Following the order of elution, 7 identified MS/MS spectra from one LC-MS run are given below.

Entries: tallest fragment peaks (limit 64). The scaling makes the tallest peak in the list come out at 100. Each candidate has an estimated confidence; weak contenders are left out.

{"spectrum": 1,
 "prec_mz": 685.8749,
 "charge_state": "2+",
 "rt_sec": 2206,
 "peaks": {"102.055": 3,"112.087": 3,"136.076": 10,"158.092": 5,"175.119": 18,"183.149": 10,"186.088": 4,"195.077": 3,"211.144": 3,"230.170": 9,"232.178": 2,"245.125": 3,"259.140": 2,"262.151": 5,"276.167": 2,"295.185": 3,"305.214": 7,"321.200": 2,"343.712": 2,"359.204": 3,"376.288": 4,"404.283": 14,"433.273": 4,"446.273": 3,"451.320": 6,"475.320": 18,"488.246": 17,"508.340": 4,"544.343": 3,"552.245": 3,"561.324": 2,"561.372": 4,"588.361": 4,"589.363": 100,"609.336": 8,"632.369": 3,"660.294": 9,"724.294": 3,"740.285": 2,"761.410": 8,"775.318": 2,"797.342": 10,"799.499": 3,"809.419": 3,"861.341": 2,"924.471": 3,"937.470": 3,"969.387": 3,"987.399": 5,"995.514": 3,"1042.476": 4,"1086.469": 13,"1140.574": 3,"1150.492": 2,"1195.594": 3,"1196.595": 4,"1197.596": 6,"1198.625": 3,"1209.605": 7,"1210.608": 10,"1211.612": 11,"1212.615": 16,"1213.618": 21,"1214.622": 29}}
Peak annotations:
102.055	imm. E
112.087	imm. R-NH3
136.076	imm. Y
158.092	y1-NH3
175.119	y1
245.125	y2-NH3
262.151	y2
305.214	tag ion
433.273	b1
446.273	y4
609.336	y5
632.369	b3
761.410	b4
809.419	y7
924.471	b5
937.470	y8
995.514	b6
Likeliest peptide: (tmtpro)-QQAEYALSR selected as M+1, probability 0.99
Calculated mass: 1368.7322 Da

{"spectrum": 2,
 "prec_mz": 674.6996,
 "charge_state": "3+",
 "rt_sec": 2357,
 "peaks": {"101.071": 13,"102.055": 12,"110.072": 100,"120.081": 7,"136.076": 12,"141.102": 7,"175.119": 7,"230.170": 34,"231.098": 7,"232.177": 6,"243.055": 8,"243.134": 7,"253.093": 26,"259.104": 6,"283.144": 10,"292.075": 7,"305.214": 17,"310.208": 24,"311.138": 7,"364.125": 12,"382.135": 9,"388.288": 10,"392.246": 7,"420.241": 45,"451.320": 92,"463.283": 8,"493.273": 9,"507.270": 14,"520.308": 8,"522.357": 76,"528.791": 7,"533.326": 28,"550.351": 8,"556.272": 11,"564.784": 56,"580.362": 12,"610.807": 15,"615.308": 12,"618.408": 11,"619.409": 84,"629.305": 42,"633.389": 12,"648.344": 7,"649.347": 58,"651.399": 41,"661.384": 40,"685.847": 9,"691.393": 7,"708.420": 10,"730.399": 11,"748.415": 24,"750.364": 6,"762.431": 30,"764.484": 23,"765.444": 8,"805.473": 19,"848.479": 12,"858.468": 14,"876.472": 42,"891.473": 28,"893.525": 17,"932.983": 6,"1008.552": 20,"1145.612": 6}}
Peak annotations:
101.071	imm. Q
102.055	imm. E
110.072	imm. H
243.134	int EL
253.093	int HD
305.214	tag ion
364.125	int HDE-H2O
382.135	int HDE
392.246	a1
420.241	b1
451.320	y1
507.270	b6++
522.357	y2
533.326	b2
556.272	b7-NH3++
564.784	b7++
629.305	b8++
633.389	a3
651.399	y3
661.384	b3
685.847	b9++
730.399	b4-H2O
748.415	b4
750.364	b10++
764.484	y4
848.479	a5
858.468	b5-H2O
876.472	b5
893.525	y5
1008.552	y6
1145.612	y7
Likeliest peptide: (tmtpro)-DIQSQHDELEAK(tmtpro) selected as M+1, probability 0.99
Calculated mass: 2020.0722 Da

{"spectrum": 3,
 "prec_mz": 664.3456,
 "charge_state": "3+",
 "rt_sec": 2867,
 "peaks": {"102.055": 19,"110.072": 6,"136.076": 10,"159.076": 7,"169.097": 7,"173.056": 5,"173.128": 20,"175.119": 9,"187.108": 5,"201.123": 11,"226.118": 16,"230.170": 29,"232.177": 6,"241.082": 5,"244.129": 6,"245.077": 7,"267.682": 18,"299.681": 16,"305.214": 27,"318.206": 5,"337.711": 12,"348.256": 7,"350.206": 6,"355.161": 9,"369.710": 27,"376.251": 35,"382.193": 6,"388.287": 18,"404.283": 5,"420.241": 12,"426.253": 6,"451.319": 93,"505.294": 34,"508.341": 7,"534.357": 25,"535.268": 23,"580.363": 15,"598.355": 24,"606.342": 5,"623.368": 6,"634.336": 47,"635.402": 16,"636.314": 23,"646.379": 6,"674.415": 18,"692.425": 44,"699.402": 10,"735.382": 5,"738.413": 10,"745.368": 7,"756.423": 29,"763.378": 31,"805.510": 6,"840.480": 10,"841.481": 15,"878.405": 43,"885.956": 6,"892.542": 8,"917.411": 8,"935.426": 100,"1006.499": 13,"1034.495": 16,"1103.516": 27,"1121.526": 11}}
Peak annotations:
102.055	imm. E
159.076	int GT
169.097	int VS-H2O
173.056	int DG
173.128	int SL-CO
187.108	int VS
201.123	int SL
226.118	int GVS-H2O
244.129	int GVS
245.077	int ED
267.682	y2-CH4SO++
299.681	y2++
305.214	tag ion
318.206	y3-CH4SO++
348.256	a1
350.206	y3++
369.710	y4-H2O++
376.251	b1
426.253	y5-H2O++
451.319	y1
505.294	b2
534.357	y2-CH4SO
598.355	y2
606.342	a3
634.336	b3
635.402	y3-CH4SO
692.425	y4-CH4SO
699.402	y3
735.382	a4
738.413	y4-H2O
745.368	b4-H2O
756.423	y4
763.378	b4
805.510	y5-CH4SO
878.405	b5
892.542	y6-CH4SO
917.411	b6-H2O
935.426	b6
1006.499	a7
1034.495	b7
1103.516	b8-H2O
1121.526	b8
Likeliest peptide: (tmtpro)-AEEEDGVSLGTM(ox)K(tmtpro) selected as M+1, probability 0.99
Calculated mass: 1989.0222 Da

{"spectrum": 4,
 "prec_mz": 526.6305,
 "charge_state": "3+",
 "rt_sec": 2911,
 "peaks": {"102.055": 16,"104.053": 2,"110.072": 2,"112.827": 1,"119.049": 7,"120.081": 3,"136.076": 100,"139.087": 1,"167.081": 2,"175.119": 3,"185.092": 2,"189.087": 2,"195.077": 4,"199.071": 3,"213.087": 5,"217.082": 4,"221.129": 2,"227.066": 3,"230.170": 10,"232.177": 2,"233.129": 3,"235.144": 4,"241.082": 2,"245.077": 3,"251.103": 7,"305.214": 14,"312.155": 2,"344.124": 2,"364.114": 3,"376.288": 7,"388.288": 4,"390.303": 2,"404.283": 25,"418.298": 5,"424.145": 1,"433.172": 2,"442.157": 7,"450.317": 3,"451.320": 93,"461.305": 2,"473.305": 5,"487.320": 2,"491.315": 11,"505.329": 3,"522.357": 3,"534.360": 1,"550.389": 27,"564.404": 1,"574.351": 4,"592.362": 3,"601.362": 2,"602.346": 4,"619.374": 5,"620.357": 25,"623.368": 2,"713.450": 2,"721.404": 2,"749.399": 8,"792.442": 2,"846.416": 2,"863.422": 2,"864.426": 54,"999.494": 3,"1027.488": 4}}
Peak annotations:
102.055	imm. E
136.076	imm. Y
189.087	int SE-CO
199.071	int SE-H2O
217.082	int SE
227.066	int ED-H2O
245.077	int ED
305.214	tag ion
376.288	a1
404.283	b1
451.320	y1
473.305	b2-H2O
491.315	b2
550.389	y2
592.362	a3
602.346	b3-H2O
620.357	b3
713.450	y3
721.404	a4
749.399	b4
846.416	b5-H2O
864.426	b5
999.494	a6
1027.488	b6
Likeliest peptide: (tmtpro)-VSEEDYVK(tmtpro) selected as M+1, probability 0.99
Calculated mass: 1575.8641 Da

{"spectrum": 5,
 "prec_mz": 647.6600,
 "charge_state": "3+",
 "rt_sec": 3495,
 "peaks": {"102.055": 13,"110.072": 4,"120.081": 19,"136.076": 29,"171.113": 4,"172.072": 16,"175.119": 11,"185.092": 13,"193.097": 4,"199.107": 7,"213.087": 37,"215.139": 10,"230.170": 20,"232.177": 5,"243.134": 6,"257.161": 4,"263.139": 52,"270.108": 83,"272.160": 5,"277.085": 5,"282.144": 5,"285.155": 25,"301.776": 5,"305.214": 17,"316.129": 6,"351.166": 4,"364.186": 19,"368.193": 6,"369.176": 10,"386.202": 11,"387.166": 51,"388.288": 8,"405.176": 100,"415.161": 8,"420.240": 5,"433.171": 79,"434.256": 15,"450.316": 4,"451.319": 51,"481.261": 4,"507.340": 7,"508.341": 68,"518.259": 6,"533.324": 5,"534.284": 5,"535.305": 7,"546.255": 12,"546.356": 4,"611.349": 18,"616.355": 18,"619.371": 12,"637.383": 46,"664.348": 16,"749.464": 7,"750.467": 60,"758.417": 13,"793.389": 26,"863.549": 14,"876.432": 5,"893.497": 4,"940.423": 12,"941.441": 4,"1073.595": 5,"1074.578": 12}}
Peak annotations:
102.055	imm. E
120.081	imm. F
305.214	tag ion
434.256	b1
451.319	y1
535.305	b2
611.349	y2
664.348	b3
758.417	y3
793.389	b4
940.423	b5
Likeliest peptide: (tmtpro)-ETEEM(ox)LEFC(cam)K(tmtpro) selected as M+1, probability 0.99
Calculated mass: 1938.9564 Da
Protein match: Cinnamyl alcohol dehydrogenase 5 (CAD5, O49482)

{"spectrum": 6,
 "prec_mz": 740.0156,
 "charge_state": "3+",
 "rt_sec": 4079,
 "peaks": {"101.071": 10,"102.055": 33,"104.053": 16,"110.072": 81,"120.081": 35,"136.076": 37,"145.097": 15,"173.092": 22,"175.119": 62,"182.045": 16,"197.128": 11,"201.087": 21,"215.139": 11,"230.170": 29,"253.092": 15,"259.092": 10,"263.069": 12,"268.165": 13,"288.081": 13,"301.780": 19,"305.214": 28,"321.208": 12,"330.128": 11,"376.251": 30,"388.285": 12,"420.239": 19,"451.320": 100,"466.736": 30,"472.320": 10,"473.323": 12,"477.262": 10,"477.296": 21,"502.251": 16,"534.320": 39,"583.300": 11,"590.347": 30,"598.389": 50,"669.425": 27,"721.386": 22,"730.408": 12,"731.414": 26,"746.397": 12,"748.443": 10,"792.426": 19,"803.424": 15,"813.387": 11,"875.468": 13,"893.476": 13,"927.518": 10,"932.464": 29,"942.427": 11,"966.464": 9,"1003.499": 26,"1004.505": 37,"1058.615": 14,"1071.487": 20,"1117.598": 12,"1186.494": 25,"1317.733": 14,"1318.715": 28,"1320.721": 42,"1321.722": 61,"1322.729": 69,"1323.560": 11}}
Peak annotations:
102.055	imm. E
104.053	imm. M
110.072	imm. H
120.081	imm. F
175.119	y1
305.214	tag ion
420.239	b1
477.262	b2
583.300	y4
590.347	b3
721.386	b4
792.426	b5
813.387	y6
875.468	b6-H2O
893.476	b6
942.427	y7
1071.487	y8
1186.494	y9
1323.560	y10
Likeliest peptide: (tmtpro)-DGLMATHDEETENFFR selected as M+2, probability 0.99
Calculated mass: 2215.0176 Da

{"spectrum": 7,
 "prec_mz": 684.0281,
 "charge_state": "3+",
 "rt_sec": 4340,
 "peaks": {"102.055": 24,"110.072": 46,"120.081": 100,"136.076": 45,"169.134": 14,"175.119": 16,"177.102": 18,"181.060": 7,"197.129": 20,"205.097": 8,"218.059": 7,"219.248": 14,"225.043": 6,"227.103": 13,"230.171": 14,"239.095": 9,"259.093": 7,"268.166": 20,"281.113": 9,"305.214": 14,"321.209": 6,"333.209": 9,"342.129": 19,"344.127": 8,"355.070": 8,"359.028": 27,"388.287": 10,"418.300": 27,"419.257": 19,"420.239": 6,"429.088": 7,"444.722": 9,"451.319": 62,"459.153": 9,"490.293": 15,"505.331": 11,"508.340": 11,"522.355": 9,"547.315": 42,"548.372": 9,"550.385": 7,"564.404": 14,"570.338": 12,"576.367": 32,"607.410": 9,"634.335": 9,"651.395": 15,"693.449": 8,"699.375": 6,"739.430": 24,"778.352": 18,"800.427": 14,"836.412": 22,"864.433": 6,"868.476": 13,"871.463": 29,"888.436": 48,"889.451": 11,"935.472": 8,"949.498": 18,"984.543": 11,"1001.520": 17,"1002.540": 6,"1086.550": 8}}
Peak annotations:
102.055	imm. E
175.119	y1
305.214	tag ion
419.257	b1
490.293	b2
547.315	b3
570.338	y5-CH4SO
634.335	y5
699.375	y6-CH4SO
800.427	y7-CH4SO
864.433	y7
871.463	y8-CH4SO
888.436	b6
935.472	y8
984.543	y9-CH4SO
1001.520	b7
Likeliest peptide: (tmtpro)-NAGPEDLIATEAM(ox)LQR selected as M+1, probability 0.99
Calculated mass: 2048.0533 Da

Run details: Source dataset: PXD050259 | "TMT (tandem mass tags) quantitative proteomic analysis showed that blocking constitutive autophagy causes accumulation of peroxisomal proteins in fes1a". The sample was obtained from Arabidopsis thaliana. Sample conditions: material: seedlings; medium: MS solid medium. The proteins had been digested by trypsin. Instrument: Q Exactive HF, HCD.